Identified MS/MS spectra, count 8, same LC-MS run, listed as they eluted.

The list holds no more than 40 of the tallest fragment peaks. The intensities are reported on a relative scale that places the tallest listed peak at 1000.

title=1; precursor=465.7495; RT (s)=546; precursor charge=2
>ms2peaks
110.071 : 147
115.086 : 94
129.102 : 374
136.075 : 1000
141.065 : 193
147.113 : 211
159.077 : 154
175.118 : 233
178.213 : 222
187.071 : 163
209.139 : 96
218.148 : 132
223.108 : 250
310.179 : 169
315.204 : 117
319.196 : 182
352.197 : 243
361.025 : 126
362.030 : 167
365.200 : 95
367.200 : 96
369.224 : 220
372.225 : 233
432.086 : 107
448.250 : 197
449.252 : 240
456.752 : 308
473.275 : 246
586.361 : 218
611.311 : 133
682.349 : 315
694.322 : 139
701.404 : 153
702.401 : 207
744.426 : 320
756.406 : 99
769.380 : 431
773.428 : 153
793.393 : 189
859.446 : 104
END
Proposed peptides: {"ADGTLTGPAK": "99%"}
Mods: none
Explained intensity: 30%
From protein: Uncharacterized protein (I4F81_008848, A0ACC3C984)
Measured neutral mass: 929.484 Da
Labelled peaks:
m/z 129.102: y_1-H2O
m/z 147.113: y_1
m/z 159.077: a_2
m/z 187.071: b_2
m/z 218.148: y_2
m/z 315.204: y_3
m/z 372.225: y_4
m/z 456.752: precursor-H2O++
m/z 473.275: y_5
m/z 586.361: y_6
m/z 744.426: y_8
m/z 859.446: y_9

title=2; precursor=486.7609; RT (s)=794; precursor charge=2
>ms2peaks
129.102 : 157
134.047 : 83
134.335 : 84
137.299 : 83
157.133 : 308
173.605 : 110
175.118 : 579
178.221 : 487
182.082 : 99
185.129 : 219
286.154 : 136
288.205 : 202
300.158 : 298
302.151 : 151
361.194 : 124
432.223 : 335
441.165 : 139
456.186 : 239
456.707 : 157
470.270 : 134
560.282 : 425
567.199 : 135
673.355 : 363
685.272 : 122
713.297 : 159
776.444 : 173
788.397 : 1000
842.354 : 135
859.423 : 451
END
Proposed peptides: {"LADLQAGER": "99%"}
Mods: none
Explained intensity: 58%
From protein: Uncharacterized protein (I4F81_003035, A0ACC3BR28)
Measured neutral mass: 971.507 Da
Labelled peaks:
m/z 157.133: a_2
m/z 175.118: y_1
m/z 185.129: b_2
m/z 286.154: y_2-H2O
m/z 300.158: b_3
m/z 432.223: y_4
m/z 560.282: y_5
m/z 673.355: y_6
m/z 788.397: y_7
m/z 859.423: y_8

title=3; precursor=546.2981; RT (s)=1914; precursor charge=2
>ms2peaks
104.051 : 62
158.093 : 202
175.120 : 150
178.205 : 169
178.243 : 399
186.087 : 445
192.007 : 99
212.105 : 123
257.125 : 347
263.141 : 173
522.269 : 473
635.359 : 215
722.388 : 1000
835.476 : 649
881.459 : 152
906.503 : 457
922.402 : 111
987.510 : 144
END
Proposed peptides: {"NAALSLPSYR": "99%"}
Mods: none
Explained intensity: 73%
Measured neutral mass: 1090.582 Da
Labelled peaks:
m/z 158.093: a_2
m/z 175.120: y_1
m/z 186.087: b_2
m/z 257.125: b_3
m/z 522.269: y_4
m/z 635.359: y_5
m/z 722.388: y_6
m/z 835.476: y_7
m/z 906.503: y_8

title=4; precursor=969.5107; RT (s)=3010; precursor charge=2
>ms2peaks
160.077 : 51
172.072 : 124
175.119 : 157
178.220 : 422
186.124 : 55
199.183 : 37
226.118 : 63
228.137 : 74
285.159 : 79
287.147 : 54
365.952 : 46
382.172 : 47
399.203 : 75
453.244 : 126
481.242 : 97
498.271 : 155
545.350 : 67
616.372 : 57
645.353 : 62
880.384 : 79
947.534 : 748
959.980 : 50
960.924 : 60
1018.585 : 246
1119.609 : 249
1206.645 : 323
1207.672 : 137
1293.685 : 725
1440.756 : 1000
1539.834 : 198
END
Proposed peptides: {"GNLNVFSSTAPYAATGVLR": "99%"}
Mods: none
Explained intensity: 78%
From protein: Uncharacterized protein (I4F81_004665, A0ACC3BWL1)
Measured neutral mass: 1937.007 Da
Labelled peaks:
m/z 172.072: b_2
m/z 175.119: y_1
m/z 228.137: internal NL
m/z 285.159: b_3
m/z 382.172: b_4-NH3
m/z 399.203: b_4
m/z 481.242: b_5-NH3
m/z 498.271: b_5
m/z 545.350: y_5
m/z 616.372: y_6
m/z 947.534: y_9
m/z 1018.585: y_10
m/z 1119.609: y_11
m/z 1206.645: y_12
m/z 1293.685: y_13
m/z 1440.756: y_14
m/z 1539.834: y_15

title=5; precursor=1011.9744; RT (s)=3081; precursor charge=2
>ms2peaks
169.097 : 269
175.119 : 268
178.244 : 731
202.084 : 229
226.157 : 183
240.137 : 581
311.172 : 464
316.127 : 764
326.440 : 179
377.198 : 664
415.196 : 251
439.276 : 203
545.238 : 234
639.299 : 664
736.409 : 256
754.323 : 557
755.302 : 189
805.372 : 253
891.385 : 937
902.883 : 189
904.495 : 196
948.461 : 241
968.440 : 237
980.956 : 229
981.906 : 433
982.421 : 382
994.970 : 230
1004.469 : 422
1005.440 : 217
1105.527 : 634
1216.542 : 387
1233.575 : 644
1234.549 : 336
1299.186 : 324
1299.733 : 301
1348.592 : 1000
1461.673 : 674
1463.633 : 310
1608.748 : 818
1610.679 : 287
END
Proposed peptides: {"NSGGVFLDQTIHDFDMAR": "99%"}
Mods: none
Explained intensity: 56%
From protein: Uncharacterized protein (I4F81_002438, A0ACC3BPD0)
Measured neutral mass: 2021.934 Da
Labelled peaks:
m/z 175.119: y_1
m/z 202.084: b_2
m/z 316.127: b_4
m/z 377.198: y_3
m/z 415.196: b_5
m/z 545.238: b_6-NH3
m/z 639.299: y_5
m/z 754.323: y_6
m/z 891.385: y_7
m/z 1004.469: y_8
m/z 1105.527: y_9
m/z 1216.542: y_10-NH3
m/z 1233.575: y_10
m/z 1348.592: y_11
m/z 1461.673: y_12
m/z 1608.748: y_13

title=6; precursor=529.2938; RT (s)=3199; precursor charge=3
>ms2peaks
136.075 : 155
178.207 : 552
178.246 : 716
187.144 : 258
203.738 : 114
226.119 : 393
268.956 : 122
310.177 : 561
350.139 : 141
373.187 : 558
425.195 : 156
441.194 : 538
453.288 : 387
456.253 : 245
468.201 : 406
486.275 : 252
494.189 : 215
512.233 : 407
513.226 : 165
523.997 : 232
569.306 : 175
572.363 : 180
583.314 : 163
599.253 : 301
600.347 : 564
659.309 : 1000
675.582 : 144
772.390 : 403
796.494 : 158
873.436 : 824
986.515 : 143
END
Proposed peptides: {"KVPQFITLFSDYK": "99%"}
Mods: none
Explained intensity: 56%
Measured neutral mass: 1584.860 Da
Labelled peaks:
m/z 136.075: Imm-Y
m/z 226.119: internal PQ
m/z 310.177: y_2
m/z 373.187: internal PQF
m/z 425.195: y_3
m/z 453.288: b_4
m/z 486.275: internal PQFI
m/z 512.233: y_4
m/z 583.314: b_5-NH3
m/z 600.347: b_5
m/z 659.309: y_5
m/z 772.390: y_6
m/z 873.436: y_7
m/z 986.515: y_8

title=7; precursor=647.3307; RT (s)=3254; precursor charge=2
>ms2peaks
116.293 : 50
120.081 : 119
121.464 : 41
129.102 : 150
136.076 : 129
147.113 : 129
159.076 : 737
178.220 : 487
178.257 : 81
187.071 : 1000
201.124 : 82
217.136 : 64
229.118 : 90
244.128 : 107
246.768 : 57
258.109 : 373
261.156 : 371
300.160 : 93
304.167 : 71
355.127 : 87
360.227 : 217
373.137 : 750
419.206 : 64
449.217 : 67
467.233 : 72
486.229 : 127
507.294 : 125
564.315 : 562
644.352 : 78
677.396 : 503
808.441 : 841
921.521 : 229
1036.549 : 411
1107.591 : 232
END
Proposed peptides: {"DAADIMLGFVNK": "99%"}
Mods: none
Explained intensity: 85%
From protein: Uncharacterized protein (I4F81_002914, A0ACC3BQP7)
Measured neutral mass: 1292.647 Da
Labelled peaks:
m/z 120.081: Imm-F
m/z 129.102: y_1-H2O
m/z 147.113: y_1
m/z 159.076: a_2
m/z 187.071: b_2
m/z 201.124: internal DI-CO
m/z 229.118: internal DI
m/z 244.128: y_2-NH3
m/z 258.109: b_3
m/z 261.156: y_2
m/z 304.167: internal GFV
m/z 355.127: b_4-H2O
m/z 360.227: y_3
m/z 373.137: b_4
m/z 486.229: b_5
m/z 507.294: y_4
m/z 564.315: y_5
m/z 677.396: y_6
m/z 808.441: y_7
m/z 921.521: y_8
m/z 1036.549: y_9
m/z 1107.591: y_10

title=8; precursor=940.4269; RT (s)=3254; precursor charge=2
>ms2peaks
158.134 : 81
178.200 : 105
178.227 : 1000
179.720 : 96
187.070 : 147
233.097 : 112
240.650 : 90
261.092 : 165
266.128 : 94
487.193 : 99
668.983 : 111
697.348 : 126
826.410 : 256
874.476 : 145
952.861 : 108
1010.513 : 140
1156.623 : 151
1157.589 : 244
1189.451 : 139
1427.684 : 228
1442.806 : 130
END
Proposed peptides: {"MEEGEFFAIETFGSTGK": "90%"}
Mods: none
Explained intensity: 28%
From protein: Uncharacterized protein (I4F81_005925, A0ACC3C0P5)
Measured neutral mass: 1878.839 Da
Labelled peaks:
m/z 233.097: a_2
m/z 261.092: b_2
m/z 697.348: y_7
m/z 826.410: y_8
m/z 1010.513: y_10
m/z 1157.589: y_11

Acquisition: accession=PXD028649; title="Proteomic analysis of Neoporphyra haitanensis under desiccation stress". organism=Pyropia haitanensis. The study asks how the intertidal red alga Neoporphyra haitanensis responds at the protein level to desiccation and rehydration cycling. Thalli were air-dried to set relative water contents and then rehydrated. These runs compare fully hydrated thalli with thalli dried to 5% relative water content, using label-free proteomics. Sample details: material: thalli; treatment: hydrated (control). Proteins were digested with trypsin. Spectra were recorded on Orbitrap Fusion Lumos using HCD fragmentation.